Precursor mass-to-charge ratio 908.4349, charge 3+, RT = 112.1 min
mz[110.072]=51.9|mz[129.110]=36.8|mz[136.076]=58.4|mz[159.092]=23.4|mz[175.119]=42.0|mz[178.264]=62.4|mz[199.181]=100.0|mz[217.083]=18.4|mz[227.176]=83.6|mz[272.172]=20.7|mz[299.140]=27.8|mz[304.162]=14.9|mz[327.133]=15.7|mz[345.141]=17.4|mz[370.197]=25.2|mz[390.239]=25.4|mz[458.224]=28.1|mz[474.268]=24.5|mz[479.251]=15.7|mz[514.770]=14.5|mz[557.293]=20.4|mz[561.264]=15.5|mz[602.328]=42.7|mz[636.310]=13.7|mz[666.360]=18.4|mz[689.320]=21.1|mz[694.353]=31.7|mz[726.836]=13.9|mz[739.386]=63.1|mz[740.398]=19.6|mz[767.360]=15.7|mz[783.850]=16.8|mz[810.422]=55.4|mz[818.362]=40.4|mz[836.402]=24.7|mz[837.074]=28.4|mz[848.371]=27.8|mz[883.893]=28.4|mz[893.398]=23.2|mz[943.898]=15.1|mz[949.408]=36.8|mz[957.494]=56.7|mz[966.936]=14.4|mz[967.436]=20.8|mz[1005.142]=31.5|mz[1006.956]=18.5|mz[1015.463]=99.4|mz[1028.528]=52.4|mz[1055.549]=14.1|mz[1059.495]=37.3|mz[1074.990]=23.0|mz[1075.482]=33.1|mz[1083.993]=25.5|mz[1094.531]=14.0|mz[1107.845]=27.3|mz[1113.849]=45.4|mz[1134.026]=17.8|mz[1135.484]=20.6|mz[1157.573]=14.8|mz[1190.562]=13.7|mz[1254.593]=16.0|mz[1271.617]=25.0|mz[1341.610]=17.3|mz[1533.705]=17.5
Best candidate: TDAGLVHPFHDFDNEAFAHQAVER [highly likely]
Bond coverage: 18 of 23 | Protein: Probable transcriptional regulator protein, LacI family (RHE_CH02462, Q2K7E7) | Location: 112-135 | Observed mass: 2722.283 Da | Stretches of unproven order: T1-D2, A3-G4, H10-D11, F12-D13, A21-V22
Annotation:
H immonium: 110.07
y1: 175.12
b2: 217.08
y2: 304.16
b4-H2O: 327.13
b4: 345.14
y6++: 370.20
b5: 458.22
y4: 474.27
y8++: 479.25
y9++: 514.77
b6: 557.29
y5: 602.33
y11++: 636.31
a7: 666.36
b7: 694.35
b13++: 726.84
y6: 739.39
y13++: 767.36
b14++: 783.85
y7: 810.42
y22+++: 836.40
b15++: 848.37
b16++: 883.89
y15++: 893.40
y8: 957.49
y16++: 966.94
y16++ isotope: 967.44
y17-NH3++: 1006.96
y17++: 1015.46
y9: 1028.53
y18-H2O++: 1074.99
y18-NH3++: 1075.48
y18++: 1083.99
y10: 1157.57
b11: 1190.56
y11-NH3: 1254.59
y11: 1271.62
y13: 1533.71

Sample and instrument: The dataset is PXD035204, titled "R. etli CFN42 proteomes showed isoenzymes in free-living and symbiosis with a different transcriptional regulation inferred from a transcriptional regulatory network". Taxon: Rhizobium etli CFN 42. The sample: strain: CFN42; material: free-living cells; setting: free-living culture; time: 6 h growth; medium: minimal medium with ammonium chloride and succinate. Enzyme: trypsin. The spectra come from LTQ, and fragmentation was by HCD.